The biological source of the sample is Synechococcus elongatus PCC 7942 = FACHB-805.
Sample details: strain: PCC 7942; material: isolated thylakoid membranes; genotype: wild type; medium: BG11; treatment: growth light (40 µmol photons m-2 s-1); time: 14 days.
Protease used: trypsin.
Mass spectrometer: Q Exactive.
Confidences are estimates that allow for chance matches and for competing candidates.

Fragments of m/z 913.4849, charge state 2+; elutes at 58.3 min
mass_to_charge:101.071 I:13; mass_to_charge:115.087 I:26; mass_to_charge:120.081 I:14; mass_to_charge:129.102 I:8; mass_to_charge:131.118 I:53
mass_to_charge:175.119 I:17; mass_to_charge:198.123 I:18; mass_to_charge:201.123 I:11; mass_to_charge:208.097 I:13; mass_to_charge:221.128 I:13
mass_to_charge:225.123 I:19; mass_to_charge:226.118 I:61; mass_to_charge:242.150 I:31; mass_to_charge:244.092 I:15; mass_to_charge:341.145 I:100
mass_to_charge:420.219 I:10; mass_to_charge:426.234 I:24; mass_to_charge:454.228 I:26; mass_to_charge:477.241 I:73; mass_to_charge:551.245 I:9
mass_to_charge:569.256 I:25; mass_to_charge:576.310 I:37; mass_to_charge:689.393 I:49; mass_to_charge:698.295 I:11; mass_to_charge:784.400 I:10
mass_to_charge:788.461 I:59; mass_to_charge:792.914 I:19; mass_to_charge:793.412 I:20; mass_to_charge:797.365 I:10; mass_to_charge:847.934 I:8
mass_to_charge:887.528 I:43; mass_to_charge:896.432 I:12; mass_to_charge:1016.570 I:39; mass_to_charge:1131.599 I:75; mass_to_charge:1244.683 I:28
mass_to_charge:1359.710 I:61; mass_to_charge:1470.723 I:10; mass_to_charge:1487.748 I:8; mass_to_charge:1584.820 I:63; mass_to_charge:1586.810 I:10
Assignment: LQPQDIDEVVLVGGSTR (99%)
Modifications: none | Precursor error: -1.6 ppm | Measured neutral mass: 1824.955 Da
Peak assignments:
y1 175.12
y4 420.22
y5 477.24
y6 576.31
y7 689.39
y8 788.46
y9 887.53
y10 1016.57
y11 1131.60
y12 1244.68
y13 1359.71
y15 1584.82
y15++ 792.91
b2 242.15
y15-NH3++ 784.40
y16-H2O++ 847.93
b2-NH3 225.12
int(QP-CO) 198.12
int(QP) 226.12
int(QD) 244.09
int(PQD) 341.15
int(PQDI) 454.23
int(PQDID) 569.26
int(PQDIDE) 698.30
Imm-Q 101.07
y15++ iso1 793.41